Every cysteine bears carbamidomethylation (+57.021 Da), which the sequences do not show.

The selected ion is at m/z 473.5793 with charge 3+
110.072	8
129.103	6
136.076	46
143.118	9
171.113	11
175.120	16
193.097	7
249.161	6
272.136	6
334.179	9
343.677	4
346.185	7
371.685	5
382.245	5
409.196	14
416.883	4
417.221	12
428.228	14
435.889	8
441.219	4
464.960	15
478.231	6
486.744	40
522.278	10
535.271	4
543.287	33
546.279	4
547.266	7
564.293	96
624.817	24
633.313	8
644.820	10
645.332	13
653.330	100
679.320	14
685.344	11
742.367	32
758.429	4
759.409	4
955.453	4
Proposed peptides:
#1 LGYIHRN[Deamidated]FAGNR, probability 0.99
Modifications: deamidation on N7
Calculated mass: 1417.7215 Da
Precursor error: -3.8 ppm
Explained intensity: 79%
Bonds covered: 9 of 11
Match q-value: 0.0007
Protein match: ATP-dependent RNA helicase A (DHX9, Q08211)
Neutral mass: 1417.716 Da
Fragment annotation:
653.330 → y11^2
564.293 → y5
136.076 → immonium Y
486.744 → y8^2
543.287 → y9^2
624.817 → y10^2
175.120 → y1
409.196 → internal HRN[Deamidated]
679.320 → y6
428.228 → b7^2
417.221 → y4
171.113 → b2
644.820 → y11-17^2
522.278 → internal IHRN[Deamidated]
334.179 → b3
143.118 → a2
110.072 → immonium H
435.889 → y11^3
346.185 → y3
547.266 → y5-17
272.136 → y2-17
478.231 → y8-17^2
416.883 → y10^3
955.453 → y8-17

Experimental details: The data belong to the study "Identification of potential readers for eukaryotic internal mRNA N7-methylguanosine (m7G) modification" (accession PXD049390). The sample analysed here came from Homo sapiens. Sample details: strain: HepG2; material: cell lysate; extract: biotinylated RNA probe streptavidin pull-down; fraction: gel band 02. Cleavage enzyme: trypsin. Spectra from Orbitrap Fusion Lumos.